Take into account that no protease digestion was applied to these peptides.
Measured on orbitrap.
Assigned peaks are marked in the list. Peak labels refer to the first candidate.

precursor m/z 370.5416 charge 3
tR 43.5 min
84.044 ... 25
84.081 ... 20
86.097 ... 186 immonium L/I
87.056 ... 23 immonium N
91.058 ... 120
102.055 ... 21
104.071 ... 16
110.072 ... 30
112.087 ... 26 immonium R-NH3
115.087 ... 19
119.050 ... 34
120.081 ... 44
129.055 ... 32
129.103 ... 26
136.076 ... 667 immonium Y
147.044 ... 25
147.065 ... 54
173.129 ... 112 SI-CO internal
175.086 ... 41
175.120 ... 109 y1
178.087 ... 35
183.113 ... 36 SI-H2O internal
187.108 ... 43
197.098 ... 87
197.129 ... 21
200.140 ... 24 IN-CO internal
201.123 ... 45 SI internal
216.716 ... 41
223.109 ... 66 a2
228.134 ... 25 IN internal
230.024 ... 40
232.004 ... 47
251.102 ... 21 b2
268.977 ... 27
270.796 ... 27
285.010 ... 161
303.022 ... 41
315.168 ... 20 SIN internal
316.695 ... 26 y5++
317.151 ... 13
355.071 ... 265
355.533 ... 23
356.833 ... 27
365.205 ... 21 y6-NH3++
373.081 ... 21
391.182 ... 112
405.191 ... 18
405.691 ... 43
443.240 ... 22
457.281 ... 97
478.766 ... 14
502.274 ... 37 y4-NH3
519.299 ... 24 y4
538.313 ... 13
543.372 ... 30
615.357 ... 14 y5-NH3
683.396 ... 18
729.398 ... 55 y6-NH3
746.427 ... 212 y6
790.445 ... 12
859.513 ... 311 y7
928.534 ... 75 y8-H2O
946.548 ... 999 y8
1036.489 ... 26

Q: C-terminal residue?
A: R (arginine).

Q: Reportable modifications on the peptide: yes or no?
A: The answer is no.

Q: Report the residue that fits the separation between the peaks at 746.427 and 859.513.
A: A gap of 113.086 fits leucine or isoleucine (L/I), residue mass 113.084.

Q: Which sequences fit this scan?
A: YSINLTSRR (99%)

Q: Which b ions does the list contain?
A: b2.

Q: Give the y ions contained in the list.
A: y1, y4, y5, y6, y7 and y8.

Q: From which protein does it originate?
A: TRAF3-interacting protein 1 (TRAF3IP1, Q8TDR0), residues 683 to 691.

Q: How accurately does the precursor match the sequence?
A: By calculation the m/z is 370.5402, which means an error of +3.7 ppm.